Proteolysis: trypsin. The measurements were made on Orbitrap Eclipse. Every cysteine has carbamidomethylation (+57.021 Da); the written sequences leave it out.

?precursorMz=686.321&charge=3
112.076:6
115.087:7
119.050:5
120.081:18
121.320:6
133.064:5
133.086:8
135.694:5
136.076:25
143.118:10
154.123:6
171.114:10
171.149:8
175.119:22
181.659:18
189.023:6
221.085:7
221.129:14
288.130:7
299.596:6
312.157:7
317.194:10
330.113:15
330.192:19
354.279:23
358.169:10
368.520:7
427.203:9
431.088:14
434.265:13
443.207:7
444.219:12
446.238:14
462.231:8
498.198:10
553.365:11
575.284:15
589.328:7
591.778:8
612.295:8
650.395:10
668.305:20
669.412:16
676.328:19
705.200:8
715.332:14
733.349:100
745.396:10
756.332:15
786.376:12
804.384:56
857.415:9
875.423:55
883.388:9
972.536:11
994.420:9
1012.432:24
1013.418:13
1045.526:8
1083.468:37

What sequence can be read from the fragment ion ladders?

Precursor m/z = 686.321, charge = 3+, neutral mass = 2055.941 Da.

y ions: C-terminus first, starting mass water plus a proton (19.018):
y1 175.119: +156.101 = R
y3 317.194: +142.075 = a mass that would fit A + A
y4 446.238: +129.044 = E
y5 575.284: +129.046 = E
y6 676.328: +101.044 = T
y7 733.349: +57.021 = G
y8 804.384: +71.035 = A
y9 875.423: +71.039 = A
y11 1045.526: +170.103 = tentatively A + V, or G + L/I, order unknown
Difference between MH+ and the last y ion: 1011.42 = an unresolved gap

b series, reading in from the N-terminus, initial value a proton (1.007):
b? 883.388: +882.381 = an unresolved gap
b? 1012.432: +129.044 = E
b? 1083.468: +71.036 = A

Across the two ladders, b 1083.468 to the complement of y 875.423: 99.06 = V

That gives {882.381}EAVAAGTEE{142.075}R; these steps do not settle the rest.

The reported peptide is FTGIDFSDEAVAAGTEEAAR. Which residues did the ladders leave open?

FTGIDFSD weighs 882.376, for the gap of 882.381.
AA weighs 142.074, for the gap of 142.075.
The whole peptide comes to 2055.939 Da, against 2055.941 measured.

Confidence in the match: confident, 99%
Peak assignments:
* 120.081 = immonium F
* 143.118 = internal GI-CO
* 171.114 = internal GI
* 175.119 = y1+
* 221.129 = a2+
* 317.194 = y3+
* 358.169 = y7-H2O++
* 446.238 = y4+
* 575.284 = y5+
* 676.328 = y6+
* 715.332 = y7-H2O+
* 733.349 = y7+
* 786.376 = y8-H2O+
* 804.384 = y8+
* 857.415 = y9-H2O+
* 875.423 = y9+
* 883.388 = b8+
* 994.420 = b9-H2O+
* 1012.432 = b9+
* 1045.526 = y11+
* 1083.468 = b10+